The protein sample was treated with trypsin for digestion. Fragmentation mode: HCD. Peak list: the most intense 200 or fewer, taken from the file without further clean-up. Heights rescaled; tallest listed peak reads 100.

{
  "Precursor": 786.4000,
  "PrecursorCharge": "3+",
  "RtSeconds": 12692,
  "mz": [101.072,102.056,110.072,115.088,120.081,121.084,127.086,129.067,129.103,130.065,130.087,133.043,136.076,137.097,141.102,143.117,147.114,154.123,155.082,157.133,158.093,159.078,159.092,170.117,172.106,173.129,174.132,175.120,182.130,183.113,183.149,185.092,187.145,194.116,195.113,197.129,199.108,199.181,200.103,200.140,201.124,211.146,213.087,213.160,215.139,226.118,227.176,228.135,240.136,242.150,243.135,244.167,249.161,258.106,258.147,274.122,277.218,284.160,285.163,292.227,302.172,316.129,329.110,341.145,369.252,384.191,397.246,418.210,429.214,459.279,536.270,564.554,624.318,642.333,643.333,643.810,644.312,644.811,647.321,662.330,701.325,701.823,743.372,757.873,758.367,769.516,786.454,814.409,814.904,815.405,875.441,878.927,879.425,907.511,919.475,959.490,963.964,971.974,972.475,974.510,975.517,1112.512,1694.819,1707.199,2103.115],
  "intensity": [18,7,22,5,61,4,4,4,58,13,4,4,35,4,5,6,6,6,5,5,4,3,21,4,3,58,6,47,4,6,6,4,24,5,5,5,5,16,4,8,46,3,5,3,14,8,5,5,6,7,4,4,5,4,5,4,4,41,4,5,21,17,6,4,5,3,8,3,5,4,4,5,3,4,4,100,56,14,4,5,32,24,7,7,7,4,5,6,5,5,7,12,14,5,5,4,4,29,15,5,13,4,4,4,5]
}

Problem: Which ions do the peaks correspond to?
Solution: {"175.120": "y1 +R", "459.279": "y3 +QR", "643.810": "y10++", "701.325": "y11++ +N[Deamidated]", "757.873": "y12++ +I", "814.409": "y13++ +I", "878.927": "y14++ +E", "971.974": "y15++ +W", "201.124": "b2 +TV", "302.172": "b3 +T", "158.093": "y1-NH3", "642.333": "y5-NH3", "183.113": "b2-H2O", "284.160": "b3-H2O", "397.246": "b4-H2O", "173.129": "a2", "187.145": "int. TI-CO", "197.129": "int. TI-H2O", "199.181": "int. II-CO", "215.139": "int. TI", "227.176": "int. II", "243.135": "int. EI", "316.129": "int. WE", "429.214": "int. IWE", "101.072": "Q immonium", "102.056": "E immonium", "120.081": "F immonium", "136.076": "Y immonium", "159.092": "W immonium", "121.084": "F immonium 13C", "174.132": "a2 13C", "285.163": "b3-H2O 13C", "644.312": "y10++ 13C", "644.811": "y10++ 13C2", "701.823": "y11++ 13C", "814.904": "y13++ 13C", "815.405": "y13++ 13C2", "879.425": "y14++ 13C", "972.475": "y15++ 13C"}

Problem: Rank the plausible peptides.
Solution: TVTIWEIIN[Deamidated]SEYFTAEQRR
Match confidence: near certain
Other possibilities: nothing close

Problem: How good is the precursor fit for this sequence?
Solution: The calculated value is m/z 786.3973, and the resulting error is +3.5 ppm.